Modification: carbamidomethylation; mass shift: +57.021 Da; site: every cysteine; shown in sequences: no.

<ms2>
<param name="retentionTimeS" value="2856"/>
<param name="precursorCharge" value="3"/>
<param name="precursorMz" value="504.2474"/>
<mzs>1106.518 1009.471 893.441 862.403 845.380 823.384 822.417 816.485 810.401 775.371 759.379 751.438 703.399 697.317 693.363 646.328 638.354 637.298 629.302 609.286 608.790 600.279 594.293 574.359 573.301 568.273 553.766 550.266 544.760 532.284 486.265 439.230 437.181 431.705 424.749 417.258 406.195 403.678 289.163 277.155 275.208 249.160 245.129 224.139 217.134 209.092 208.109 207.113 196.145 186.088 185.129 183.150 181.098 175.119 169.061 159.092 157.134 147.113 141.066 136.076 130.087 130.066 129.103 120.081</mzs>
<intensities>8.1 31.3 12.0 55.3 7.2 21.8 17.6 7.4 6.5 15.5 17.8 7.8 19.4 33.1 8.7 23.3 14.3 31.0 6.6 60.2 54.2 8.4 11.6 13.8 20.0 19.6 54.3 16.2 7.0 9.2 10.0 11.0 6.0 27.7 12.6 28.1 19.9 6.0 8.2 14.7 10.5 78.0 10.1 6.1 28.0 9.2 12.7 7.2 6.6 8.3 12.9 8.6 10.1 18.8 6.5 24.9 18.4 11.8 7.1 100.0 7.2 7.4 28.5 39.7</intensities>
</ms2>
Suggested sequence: YIQPFSENDKNR (99%)
Formula: C66H99N19O22; Monoisotopic mass: 1509.7212 Da; Precursor mass error: -0.6 ppm; Neutral mass: 1509.720 Da; Cleavage: one end was not made by the enzyme; Order not fixed by the main ion series: Y1-I2
Peak annotations:
imm F	120.081
imm Y	136.076
y1	175.119
int PF-CO	217.134
int PF	245.129
a2	249.160
b2	277.155
y2	289.163
y3	417.258
y7++	431.705
y4	532.284
y9-H2O++	544.760
y9++	553.766
y10-H2O++	608.790
y10-NH3++	609.286
y5-NH3	629.302
y5	646.328
y6	775.371
y7-NH3	845.380
y7	862.403
y8	1009.471
y9	1106.518

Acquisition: Taxonomy: Segatella baroniae B14. Conditions of this sample: strain: B14; material: cells; medium: M2-B. The proteins were cleaved with trypsin. The instrument was Q Exactive HF, and the fragmentation method was HCD.